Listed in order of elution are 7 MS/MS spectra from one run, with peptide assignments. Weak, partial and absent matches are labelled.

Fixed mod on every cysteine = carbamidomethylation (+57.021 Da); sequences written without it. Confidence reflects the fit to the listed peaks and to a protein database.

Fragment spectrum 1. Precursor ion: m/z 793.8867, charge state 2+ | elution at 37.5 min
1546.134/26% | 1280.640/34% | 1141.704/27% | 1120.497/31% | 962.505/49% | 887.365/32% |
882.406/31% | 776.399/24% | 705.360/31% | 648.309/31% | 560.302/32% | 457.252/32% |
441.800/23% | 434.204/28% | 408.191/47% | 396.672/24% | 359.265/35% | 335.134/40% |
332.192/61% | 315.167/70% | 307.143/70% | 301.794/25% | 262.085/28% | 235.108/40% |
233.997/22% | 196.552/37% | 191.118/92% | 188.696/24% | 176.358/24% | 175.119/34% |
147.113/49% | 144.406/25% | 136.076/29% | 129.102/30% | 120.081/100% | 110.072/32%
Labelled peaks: 147.113: y1 +K, 307.143: y2 +C, 408.191: y3 +T, 705.360: y6 +PTV, 962.505: y8 +TR, 882.406: b7, 129.102: y1-H2O, 191.118: a2, 120.081: immonium F, 136.076: immonium Y
Plausible peptides:
1. AFNYETRPTVTCK (0.90)

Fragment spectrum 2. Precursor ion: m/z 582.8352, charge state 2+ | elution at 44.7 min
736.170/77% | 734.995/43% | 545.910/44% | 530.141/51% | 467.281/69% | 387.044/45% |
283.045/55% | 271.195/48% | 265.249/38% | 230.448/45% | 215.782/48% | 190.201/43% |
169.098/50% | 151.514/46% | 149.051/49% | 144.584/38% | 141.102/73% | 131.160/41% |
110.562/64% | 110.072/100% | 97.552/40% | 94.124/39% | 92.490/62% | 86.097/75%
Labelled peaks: 169.098: b2 +AP, 141.102: a2, 86.097: immonium L/I
Plausible peptides:
1. APPSELQPVVK (0.60)
2. something unlisted (0.40)

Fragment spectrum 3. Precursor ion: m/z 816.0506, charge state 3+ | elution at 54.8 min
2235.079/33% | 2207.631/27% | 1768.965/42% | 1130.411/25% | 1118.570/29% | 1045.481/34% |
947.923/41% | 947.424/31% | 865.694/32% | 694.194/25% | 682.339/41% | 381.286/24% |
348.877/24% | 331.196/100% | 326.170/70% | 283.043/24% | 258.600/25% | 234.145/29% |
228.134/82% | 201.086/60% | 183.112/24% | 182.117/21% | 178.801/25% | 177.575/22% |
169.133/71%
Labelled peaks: 234.145: y2 +SK, 331.196: y3 +P, 947.424: y18 2+, 1045.481: y20 2+ +PV, 228.134: b3 +GVA, 682.339: b7, 326.170: int(EPV), 947.923: y18 2+ iso1
Plausible peptides:
1. GVAEPVEVTDNGDGTHSVSYTPSK (0.90)

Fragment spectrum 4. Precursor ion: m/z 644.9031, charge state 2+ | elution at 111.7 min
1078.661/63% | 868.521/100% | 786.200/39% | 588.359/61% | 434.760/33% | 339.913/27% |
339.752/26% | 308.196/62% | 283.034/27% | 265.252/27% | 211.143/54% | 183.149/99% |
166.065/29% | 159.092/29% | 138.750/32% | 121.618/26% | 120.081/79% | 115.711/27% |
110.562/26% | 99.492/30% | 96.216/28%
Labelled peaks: 868.521: y8, 434.760: y8 2+, 1078.661: y10 +PI, 588.359: y11 2+ +P, 211.143: b2 +LP, 308.196: b3 +P, 183.149: a2
Plausible peptides:
1. LPPIPTVPLSVR (0.90)

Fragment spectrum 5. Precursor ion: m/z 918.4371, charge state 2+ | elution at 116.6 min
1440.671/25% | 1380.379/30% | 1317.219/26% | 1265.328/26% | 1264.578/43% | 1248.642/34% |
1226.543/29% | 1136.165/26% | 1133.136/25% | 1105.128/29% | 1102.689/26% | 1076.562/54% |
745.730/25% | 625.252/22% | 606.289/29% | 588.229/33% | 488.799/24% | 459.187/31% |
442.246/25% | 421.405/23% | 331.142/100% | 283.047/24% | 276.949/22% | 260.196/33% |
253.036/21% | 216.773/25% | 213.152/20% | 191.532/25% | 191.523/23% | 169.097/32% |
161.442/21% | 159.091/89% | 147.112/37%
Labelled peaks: 147.112: y1 +K, 606.289: y5, 1264.578: y11, 331.142: b3 +CGI
Plausible peptides:
1. CGIIQPGEDFICLEGK (0.90)

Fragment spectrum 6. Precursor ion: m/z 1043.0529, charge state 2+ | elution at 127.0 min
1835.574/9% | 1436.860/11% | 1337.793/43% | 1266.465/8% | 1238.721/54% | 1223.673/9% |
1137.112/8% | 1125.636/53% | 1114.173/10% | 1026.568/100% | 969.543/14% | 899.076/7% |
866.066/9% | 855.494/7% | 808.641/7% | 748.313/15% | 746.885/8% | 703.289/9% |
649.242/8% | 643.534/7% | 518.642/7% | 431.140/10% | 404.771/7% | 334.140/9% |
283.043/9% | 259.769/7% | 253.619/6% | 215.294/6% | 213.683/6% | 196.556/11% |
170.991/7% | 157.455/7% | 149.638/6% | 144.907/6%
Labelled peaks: 855.494: y9, 969.543: y11 +GG, 1026.568: y12 +G, 1125.636: y13 +V, 1238.721: y14 +I, 1337.793: y15 +V, 1436.860: y16 +V, 334.140: b3 +FAD, 649.242: b6 +EAD, 748.313: b7 +V, 431.140: int(DEAD)
Plausible peptides:
1. FADEADVVIVGGGPAGLSAAIR (0.90)

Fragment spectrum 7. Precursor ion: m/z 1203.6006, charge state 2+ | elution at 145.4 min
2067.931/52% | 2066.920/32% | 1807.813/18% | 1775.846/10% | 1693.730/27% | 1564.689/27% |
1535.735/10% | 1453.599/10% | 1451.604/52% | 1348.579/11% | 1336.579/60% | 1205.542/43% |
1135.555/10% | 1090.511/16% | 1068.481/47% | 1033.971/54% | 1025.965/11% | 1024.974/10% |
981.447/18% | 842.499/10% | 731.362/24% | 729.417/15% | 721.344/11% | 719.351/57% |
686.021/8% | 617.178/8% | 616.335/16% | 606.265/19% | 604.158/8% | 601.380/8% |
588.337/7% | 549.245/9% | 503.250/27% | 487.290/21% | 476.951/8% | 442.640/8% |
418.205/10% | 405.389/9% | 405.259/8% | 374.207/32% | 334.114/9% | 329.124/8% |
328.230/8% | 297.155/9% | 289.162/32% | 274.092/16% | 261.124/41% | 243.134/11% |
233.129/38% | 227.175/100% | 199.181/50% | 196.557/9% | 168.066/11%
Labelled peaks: 289.162: y2 +NR, 418.205: y3 +E, 549.245: y4 +M, 606.265: y5 +G, 719.351: y6 +L, 981.447: y8 +FD, 1068.481: y9 +S, 1205.542: y10 +H, 1336.579: y11 +M, 1451.604: y12 +D, 1564.689: y13 +L, 1693.730: y14 +E, 2066.920: y17 +PYL, 1033.971: y17 2+, 1090.511: y18 2+ +L, 227.175: b2 +LI, 842.499: b7, 199.181: a2, 233.129: int(PY-CO), 243.134: int(LE), 261.124: int(PY), 374.207: int(LPY), 487.290: int(ILPY), 503.250: int(PYLE), 616.335: int(PYLEL), 731.362: int(PYLELD), 2067.931: y17 iso1
Plausible peptides:
1. LILPYLELDMHSFDLGMENR (0.99)

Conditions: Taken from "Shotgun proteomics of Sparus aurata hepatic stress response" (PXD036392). Organism of origin: Sparus aurata. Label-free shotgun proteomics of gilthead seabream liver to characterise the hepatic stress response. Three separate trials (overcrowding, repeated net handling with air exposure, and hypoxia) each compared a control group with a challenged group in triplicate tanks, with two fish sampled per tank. Sample details: material: liver; trial: net handling; time: 45 days. Proteins were proteolysed with trypsin. Acquired on Q Exactive.